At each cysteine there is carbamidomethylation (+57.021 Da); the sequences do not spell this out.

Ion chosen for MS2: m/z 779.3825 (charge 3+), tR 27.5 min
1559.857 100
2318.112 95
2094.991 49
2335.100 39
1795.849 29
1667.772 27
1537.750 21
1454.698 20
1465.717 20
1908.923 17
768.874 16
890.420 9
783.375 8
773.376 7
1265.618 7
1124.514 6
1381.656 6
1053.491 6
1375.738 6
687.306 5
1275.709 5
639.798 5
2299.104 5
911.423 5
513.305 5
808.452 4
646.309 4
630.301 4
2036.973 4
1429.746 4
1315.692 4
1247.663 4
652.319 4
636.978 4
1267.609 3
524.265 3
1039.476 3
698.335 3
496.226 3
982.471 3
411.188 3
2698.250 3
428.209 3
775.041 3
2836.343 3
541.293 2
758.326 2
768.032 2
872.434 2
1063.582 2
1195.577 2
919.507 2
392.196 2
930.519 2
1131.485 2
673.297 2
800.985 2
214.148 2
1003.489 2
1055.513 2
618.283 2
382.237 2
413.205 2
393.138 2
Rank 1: QIGELQMAAQAAAAAQHGPSSNGK (high, 99%)
PTMs: none; Theoretical neutral mass: 2335.1339 Da; Intensity explained: 36%; Bond coverage: 12 of 23; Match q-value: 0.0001; Source protein: Putative transcription factor kapC (PDIGIT_LOCUS13564, A0A9W4UP82); Location: 220-243; Stretches of unproven order: Q1-I2, G3-E4, A9-A11, G18-K24
Ions assigned: y(7) at 646.309; y(8) at 783.375; y(8)^2+ at 392.196; y(9) at 911.423; y(10) at 982.471; y(11) at 1053.491; y(13) at 1195.577; y(16) at 1465.717; y(17)^2+ at 768.874; y(18) at 1667.772; y(19) at 1795.849; y(20) at 1908.923; y(22) at 2094.991; b(4) at 428.209; b(5) at 541.293; y(22)-17^2+ at 1039.476; b(4)-17 at 411.188; b(5)-17 at 524.265; b(6)-17 at 652.319; b(11)-17 at 1124.514; b(13)-18 at 1265.618; prec-18^3+ at 773.376

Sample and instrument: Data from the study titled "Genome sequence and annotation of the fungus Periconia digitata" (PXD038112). The biological material was derived from Periconia digitata. Sample details: strain: Y3 (CNCM I-4278); material: mycelium. Protein digestion was performed with trypsin. Acquisition was done on timsTOF Pro.